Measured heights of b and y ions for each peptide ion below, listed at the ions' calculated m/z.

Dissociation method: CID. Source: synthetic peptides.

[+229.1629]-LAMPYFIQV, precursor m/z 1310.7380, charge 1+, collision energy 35
414.291 <0.120> = b2
545.332 <0.440> = b3
642.385 <0.030> = b4
766.413 <0.190> = y6
805.448 <0.240> = b5
897.454 <0.070> = y7
952.516 <0.730> = b6
968.491 <0.020> = y8
1065.600 <1.000> = b7
1193.659 <0.640> = b8

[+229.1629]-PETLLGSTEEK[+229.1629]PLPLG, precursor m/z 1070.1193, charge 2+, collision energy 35
456.266 <0.060> = b2
496.313 <0.020> = y5
557.313 <0.080> = b3
670.397 <0.120> = b4
783.481 <0.180> = b5
822.466 <0.550> = b11 2+
840.503 <0.070> = b6
853.571 <0.100> = y6
870.993 <0.160> = b12 2+
927.535 <1.000> = b7
976.061 <0.030> = b14 2+
982.613 <0.050> = y7
1028.583 <0.020> = b8
1032.603 <0.290> = b15 2+
1111.656 <0.030> = y8
1157.625 <0.060> = b9
1212.704 <0.040> = y9
1286.668 <0.120> = b10
1299.736 <0.030> = y10
1356.757 <0.130> = y11
1469.841 <0.050> = y12
1582.925 <0.020> = y13
1643.926 <0.070> = b11
1683.973 <0.020> = y14
1854.062 <0.010> = b13

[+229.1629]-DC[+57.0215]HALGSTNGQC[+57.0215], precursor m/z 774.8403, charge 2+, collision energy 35
307.107 <0.020> = y2
345.197 <0.130> = b1
364.129 <0.020> = y3
442.218 <0.020> = b6 2+
478.171 <0.020> = y4
485.734 <0.040> = b7 2+
505.228 <0.060> = b2
522.730 <0.010> = y10 2+
536.258 <0.020> = b8 2+
579.219 <0.080> = y5
593.280 <0.130> = b9 2+
602.745 <0.020> = y11 2+
621.790 <0.130> = b10 2+
642.287 <0.150> = b3
666.251 <0.090> = y6
685.820 <1.000> = b11 2+
713.324 <0.360> = b4
723.273 <0.180> = y7
826.408 <0.450> = b5
836.357 <0.120> = y8
883.429 <0.160> = b6
907.394 <0.080> = y9
970.461 <0.080> = b7
1044.453 <0.020> = y10
1071.509 <0.070> = b8
1185.552 <0.100> = b9
1204.483 <0.130> = y11
1242.573 <0.050> = b10
1370.632 <0.020> = b11

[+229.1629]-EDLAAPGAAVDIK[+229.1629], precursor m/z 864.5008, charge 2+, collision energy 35
359.213 <0.050> = b1
376.276 <0.130> = y1
474.240 <0.410> = b2
489.360 <0.560> = y2
587.324 <0.230> = b3
604.387 <0.120> = y3
658.361 <0.570> = b4
703.455 <0.060> = y4
729.398 <0.870> = b5
774.492 <0.090> = y5
826.451 <0.020> = b6
845.529 <0.040> = y6
883.472 <0.030> = b7
902.551 <0.080> = y7
954.509 <0.070> = b8
999.604 <1.000> = y8
1025.547 <0.070> = b9
1070.641 <0.210> = y9
1124.615 <0.070> = b10
1141.678 <0.150> = y10
1239.642 <0.360> = b11
1254.762 <0.190> = y11
1352.726 <0.050> = b12
1369.789 <0.050> = y12

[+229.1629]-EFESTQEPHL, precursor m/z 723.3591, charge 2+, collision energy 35
269.161 <0.070> = y2
359.213 <0.040> = b1
366.214 <0.280> = y3
495.256 <0.020> = y4
506.281 <0.020> = b2
623.315 <0.020> = y5
635.324 <0.160> = b3
657.812 <0.490> = b9 2+
811.394 <0.040> = y7
823.404 <0.060> = b5
951.462 <0.150> = b6
1080.505 <1.000> = b7
1087.505 <0.030> = y9
1177.557 <0.040> = b8

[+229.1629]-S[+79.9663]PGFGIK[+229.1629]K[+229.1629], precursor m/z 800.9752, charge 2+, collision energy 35
376.276 <0.170> = y1
397.169 <0.420> = b1
525.857 <0.010> = y5 2+
551.243 <0.050> = b3
602.895 <0.960> = y7 2+
613.341 <0.180> = b7 2+
698.311 <0.180> = b4
733.534 <0.120> = y2
755.333 <0.080> = b5
846.618 <0.040> = y3
868.417 <0.060> = b6
903.639 <0.210> = y4
1050.708 <0.100> = y5
1107.729 <0.030> = y6
1204.782 <1.000> = y7
1225.675 <0.060> = b7

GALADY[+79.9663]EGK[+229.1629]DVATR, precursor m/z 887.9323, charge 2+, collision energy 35
276.167 <0.040> = y2
313.187 <0.010> = b4
347.204 <0.070> = y3
428.214 <0.080> = b5
446.272 <0.550> = y4
488.293 <0.120> = y7 2+
552.814 <0.050> = y8 2+
561.299 <0.090> = y5
607.786 <0.030> = b9 2+
665.300 <0.130> = b10 2+
671.244 <0.020> = b6
674.329 <1.000> = y9 2+
714.834 <0.020> = b11 2+
731.842 <0.140> = y10 2+
750.353 <0.030> = b12 2+
767.361 <0.340> = y11 2+
800.286 <0.050> = b7
823.903 <0.400> = y12 2+
857.308 <0.230> = b8
859.422 <0.050> = y13 2+
918.557 <0.040> = y6
975.578 <0.170> = y7
1104.621 <0.050> = y8
1214.566 <0.080> = b9
1329.593 <0.470> = b10
1347.651 <0.020> = y9
1428.661 <0.100> = b11
1462.678 <0.020> = y10
1499.698 <0.070> = b12
1533.715 <0.010> = y11
1600.746 <0.040> = b13

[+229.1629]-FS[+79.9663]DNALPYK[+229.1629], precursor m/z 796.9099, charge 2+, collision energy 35
375.242 <0.020> = y4 2+
376.276 <0.250> = y1
377.239 <0.100> = b1
539.339 <0.050> = y2
544.237 <0.040> = b2
608.794 <0.120> = y8 2+
636.392 <1.000> = y3
659.264 <0.220> = b3
749.476 <0.400> = y4
773.307 <0.110> = b4
820.513 <0.100> = y5
844.344 <0.180> = b5
934.556 <0.370> = y6
957.428 <0.500> = b6
1049.583 <0.180> = y7
1216.581 <0.050> = y8
1217.544 <0.060> = b8

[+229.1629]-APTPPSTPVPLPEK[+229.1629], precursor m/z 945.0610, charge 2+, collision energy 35
301.207 <0.110> = b1
376.276 <0.170> = y1
398.260 <0.020> = b2
499.308 <0.220> = b3
505.318 <0.020> = y2
602.371 <0.690> = y3
647.384 <0.010> = y10 2+
695.911 <1.000> = y11 2+
715.455 <0.040> = y4
746.435 <0.010> = y12 2+
780.445 <0.070> = b6
794.961 <0.180> = y13 2+
812.508 <0.840> = y5
881.493 <0.230> = b7
911.576 <0.040> = y6
1008.629 <0.500> = y7
1077.614 <0.430> = b9
1109.677 <0.090> = y8
1196.709 <0.060> = y9
1287.751 <0.340> = b11
1293.762 <0.110> = y10
1390.814 <0.440> = y11
1491.862 <0.020> = y12
1513.846 <0.090> = b13
1588.915 <0.300> = y13

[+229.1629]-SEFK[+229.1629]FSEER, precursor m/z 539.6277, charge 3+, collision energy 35
175.119 <0.110> = y1
304.162 <0.510> = y2
317.202 <0.020> = b1
446.245 <0.070> = b2
475.789 <0.160> = b4 2+
512.785 <0.010> = y6 2+
520.236 <0.020> = y4
549.323 <0.080> = b5 2+
586.319 <0.070> = y7 2+
592.839 <0.140> = b6 2+
593.313 <0.140> = b3
650.840 <0.030> = y8 2+
657.361 <1.000> = b7 2+
667.305 <0.020> = y5
721.882 <0.430> = b8 2+

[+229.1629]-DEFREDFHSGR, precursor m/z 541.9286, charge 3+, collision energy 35
175.119 <0.050> = y1
232.140 <0.020> = y2
302.154 <0.030> = y5 2+
319.172 <0.040> = y3
345.197 <0.120> = b1
359.667 <0.030> = y6 2+
389.208 <0.080> = b4 2+
453.730 <0.060> = b5 2+
456.231 <0.050> = y4
474.240 <0.490> = b2
502.239 <0.060> = y8 2+
511.243 <0.880> = b6 2+
575.773 <1.000> = y9 2+
584.777 <0.090> = b7 2+
603.300 <0.410> = y5
621.308 <0.040> = b3
640.294 <0.170> = y10 2+
653.307 <0.060> = b8 2+
696.823 <0.050> = b9 2+
718.327 <0.030> = y6
725.333 <0.180> = b10 2+
847.369 <0.060> = y7

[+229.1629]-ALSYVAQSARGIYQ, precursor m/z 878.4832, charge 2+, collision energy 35
301.207 <0.318> = b1
310.140 <0.136> = y2
414.291 <0.295> = b2
480.245 <0.023> = y4
501.323 <0.318> = b3
636.346 <0.159> = y5
638.864 <0.205> = b10 2+
664.387 <0.318> = b4
667.375 <0.341> = b11 2+
707.383 <0.136> = y6
723.917 <1.000> = b12 2+
728.383 <0.023> = y13 2+
763.455 <0.500> = b5
794.416 <0.250> = y7
834.492 <0.295> = b6
922.474 <0.159> = y8
962.551 <0.159> = b7
993.511 <0.455> = y9
1049.583 <0.068> = b8
1092.580 <0.273> = y10
1120.620 <0.045> = b9
1255.643 <0.136> = y11
1342.675 <0.182> = y12
1446.827 <0.045> = b12
1455.759 <0.045> = y13

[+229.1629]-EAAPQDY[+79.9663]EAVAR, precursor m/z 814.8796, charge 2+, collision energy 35
246.156 <0.030> = y2
345.224 <0.040> = y3
359.213 <0.310> = b1
416.262 <0.110> = y4
430.250 <0.480> = b2
501.287 <0.750> = b3
564.740 <0.020> = y9 2+
598.340 <0.030> = b4
635.777 <0.020> = y11 2+
726.398 <0.080> = b5
788.334 <0.560> = y6
841.425 <0.530> = b6
903.361 <0.050> = y7
1031.419 <0.030> = y8
1084.455 <0.030> = b7
1128.472 <1.000> = y9
1199.509 <0.330> = y10
1213.498 <0.100> = b8
1270.546 <0.200> = y11
1284.535 <0.070> = b9
1383.603 <0.120> = b10
1454.640 <0.100> = b11